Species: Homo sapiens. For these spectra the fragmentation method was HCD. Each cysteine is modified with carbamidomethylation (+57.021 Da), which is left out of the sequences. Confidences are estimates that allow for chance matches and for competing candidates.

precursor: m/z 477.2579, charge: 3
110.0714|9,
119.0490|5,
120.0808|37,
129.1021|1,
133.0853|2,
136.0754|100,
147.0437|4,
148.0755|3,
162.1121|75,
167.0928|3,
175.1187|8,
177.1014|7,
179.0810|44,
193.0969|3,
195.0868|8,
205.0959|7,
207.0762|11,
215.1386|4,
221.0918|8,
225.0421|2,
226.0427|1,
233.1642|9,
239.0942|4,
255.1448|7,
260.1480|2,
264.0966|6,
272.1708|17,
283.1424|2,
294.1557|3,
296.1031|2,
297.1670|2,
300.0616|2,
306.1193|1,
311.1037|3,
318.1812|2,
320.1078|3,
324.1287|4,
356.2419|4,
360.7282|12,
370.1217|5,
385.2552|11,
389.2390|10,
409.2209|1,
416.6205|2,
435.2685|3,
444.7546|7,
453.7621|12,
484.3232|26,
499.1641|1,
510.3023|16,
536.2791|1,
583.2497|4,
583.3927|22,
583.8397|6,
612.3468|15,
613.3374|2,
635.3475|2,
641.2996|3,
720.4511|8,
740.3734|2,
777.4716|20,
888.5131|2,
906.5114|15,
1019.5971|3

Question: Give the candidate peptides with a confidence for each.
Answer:
#1 [+43.0058]-YGFIEGHVVIPR	99%

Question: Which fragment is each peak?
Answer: y1 175.1187; y2 272.1708; y3 385.2552; y4 484.3232; y5 583.3927; y6 720.4511; y6(2+) 360.7282; y7 777.4716; y7(2+) 389.2390; y8 906.5114; y8(2+) 453.7621; y9 1019.5971; y9(2+) 510.3023; y10(2+) 583.8397; y11(2+) 612.3468; b1 207.0762; b2 264.0966; y2-17 255.1448; y8-18(2+) 444.7546; a1 179.0810; internal GH-28 167.0928; internal GF-28 177.1014; internal GH 195.0868; internal GF 205.0959; internal GHV 294.1557; internal EGH-18 306.1193; internal GFI 318.1812; internal EGH 324.1287; immonium H 110.0714; immonium F 120.0808; immonium Y 136.0754